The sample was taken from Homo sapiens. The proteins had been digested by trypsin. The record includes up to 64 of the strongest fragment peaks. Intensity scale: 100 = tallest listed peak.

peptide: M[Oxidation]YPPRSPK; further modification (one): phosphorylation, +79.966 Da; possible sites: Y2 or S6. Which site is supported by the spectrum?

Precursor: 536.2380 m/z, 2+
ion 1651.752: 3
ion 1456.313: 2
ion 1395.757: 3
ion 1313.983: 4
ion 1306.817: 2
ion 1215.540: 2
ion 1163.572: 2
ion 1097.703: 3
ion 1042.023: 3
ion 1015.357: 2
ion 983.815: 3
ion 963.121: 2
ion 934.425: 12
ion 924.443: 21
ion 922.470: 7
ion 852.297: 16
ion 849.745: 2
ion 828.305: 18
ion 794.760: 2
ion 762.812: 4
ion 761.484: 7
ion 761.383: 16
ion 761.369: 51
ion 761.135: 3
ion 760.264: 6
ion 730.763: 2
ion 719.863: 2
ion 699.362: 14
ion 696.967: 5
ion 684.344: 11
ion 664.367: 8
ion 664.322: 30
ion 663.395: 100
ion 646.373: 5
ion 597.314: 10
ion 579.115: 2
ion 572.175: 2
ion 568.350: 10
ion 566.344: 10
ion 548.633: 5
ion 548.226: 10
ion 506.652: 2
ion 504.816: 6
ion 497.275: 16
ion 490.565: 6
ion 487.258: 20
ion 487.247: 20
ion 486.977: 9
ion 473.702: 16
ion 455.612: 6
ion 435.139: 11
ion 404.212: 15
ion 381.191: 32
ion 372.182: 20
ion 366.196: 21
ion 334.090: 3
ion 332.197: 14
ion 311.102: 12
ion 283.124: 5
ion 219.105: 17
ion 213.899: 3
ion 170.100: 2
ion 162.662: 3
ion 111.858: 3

The site that agrees with y6^2+ at 381.191, y5 at 664.322 and y6 at 761.369 is S6 and not Y2. Modification site S6, peptide M[Oxidation]YPPRS[Phospho]PK.

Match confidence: good
Fragment ions: 663.395 = y6-H3PO4, 761.369 = y6, 381.191 = y6^2+, 664.322 = y5, 924.443 = y7, 487.247 = p-H3PO4^2+, 372.182 = y6-H2O^2+, 828.305 = b6, 332.197 = y6-H3PO4^2+, 311.102 = b2, 566.344 = y5-H3PO4, 597.314 = b5-CH4SO